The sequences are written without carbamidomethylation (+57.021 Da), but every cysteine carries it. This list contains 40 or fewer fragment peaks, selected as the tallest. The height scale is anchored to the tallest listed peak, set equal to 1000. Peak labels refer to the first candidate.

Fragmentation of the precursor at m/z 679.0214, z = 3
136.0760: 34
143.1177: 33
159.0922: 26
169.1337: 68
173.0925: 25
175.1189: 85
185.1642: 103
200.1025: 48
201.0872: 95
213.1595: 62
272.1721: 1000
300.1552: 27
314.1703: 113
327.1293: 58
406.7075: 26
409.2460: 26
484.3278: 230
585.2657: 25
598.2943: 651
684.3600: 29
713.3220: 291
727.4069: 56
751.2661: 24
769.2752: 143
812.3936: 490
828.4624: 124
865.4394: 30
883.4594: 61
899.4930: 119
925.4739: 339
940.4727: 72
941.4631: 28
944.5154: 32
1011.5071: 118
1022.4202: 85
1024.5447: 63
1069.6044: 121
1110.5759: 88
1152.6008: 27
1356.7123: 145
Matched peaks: 173.0925 (a2+), 175.1189 (y1+), 185.1642 (int(VI-CO)), 200.1025 (int(AQ)), 201.0872 (b2+), 213.1595 (int(VI)), 272.1721 (y2+), 300.1552 (int(LGE)), 314.1703 (b3+), 327.1293 (int(DPN)), 409.2460 (b4-H2O+), 598.2943 (y5+), 684.3600 (b7+), 713.3220 (y6+), 812.3936 (y7+), 865.4394 (b9-H2O+), 883.4594 (b9+), 925.4739 (y8+), 940.4727 (b10+), 1011.5071 (b11+), 1024.5447 (y9+), 1110.5759 (b12+), 1152.6008 (y11+)
Likeliest peptide: EALLGEAQAGAVIVDPNDPR
Confidence: 99%
Calculated mass: 2034.0382 Da
Explained intensity: 75%
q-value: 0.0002
Neutral mass: 2034.042 Da
Order not fixed by the main ion series: E1-A2, L4-A7, Q8-A9, P16-D18

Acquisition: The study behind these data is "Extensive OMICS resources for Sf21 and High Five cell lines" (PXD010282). The study covers Spodoptera frugiperda and Trichoplusia ni. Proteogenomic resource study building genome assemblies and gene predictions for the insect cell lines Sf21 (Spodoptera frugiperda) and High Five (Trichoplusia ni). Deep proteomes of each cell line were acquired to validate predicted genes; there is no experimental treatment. Sample conditions: strain: High Five; material: cells; extract: tryptic peptides, high pH reversed-phase prefractionated; method: MaxQuant Andromeda peak list, HCD FTMS. Proteins were digested with trypsin. Peaks come from MaxQuant's processed lists, in which most multiply charged fragments are given as 1+.